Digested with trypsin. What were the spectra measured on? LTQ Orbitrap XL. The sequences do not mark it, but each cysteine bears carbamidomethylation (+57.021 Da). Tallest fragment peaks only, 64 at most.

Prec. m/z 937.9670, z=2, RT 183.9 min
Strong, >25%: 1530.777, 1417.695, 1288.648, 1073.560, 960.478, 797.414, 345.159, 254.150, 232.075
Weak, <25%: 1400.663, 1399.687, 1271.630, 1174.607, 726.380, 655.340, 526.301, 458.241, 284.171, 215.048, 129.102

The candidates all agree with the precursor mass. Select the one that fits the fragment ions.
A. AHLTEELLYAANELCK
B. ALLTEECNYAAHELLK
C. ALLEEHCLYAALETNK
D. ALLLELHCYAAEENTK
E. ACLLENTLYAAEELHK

Option E. b and y ions matched to peaks: 0 for A, 0 for B, 1 for C, 0 for D and 14 for E.

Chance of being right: 99%
Ion assignments:
m/z 129.102: y1-18
m/z 232.075: b2
m/z 284.171: y2
m/z 345.159: b3
m/z 458.241: b4
m/z 526.301: y4
m/z 655.340: y5
m/z 726.380: y6
m/z 797.414: y7
m/z 960.478: y8
m/z 1073.560: y9
m/z 1174.607: y10
m/z 1271.630: y11-17
m/z 1288.648: y11
m/z 1399.687: y12-18
m/z 1400.663: y12-17
m/z 1417.695: y12
m/z 1530.777: y13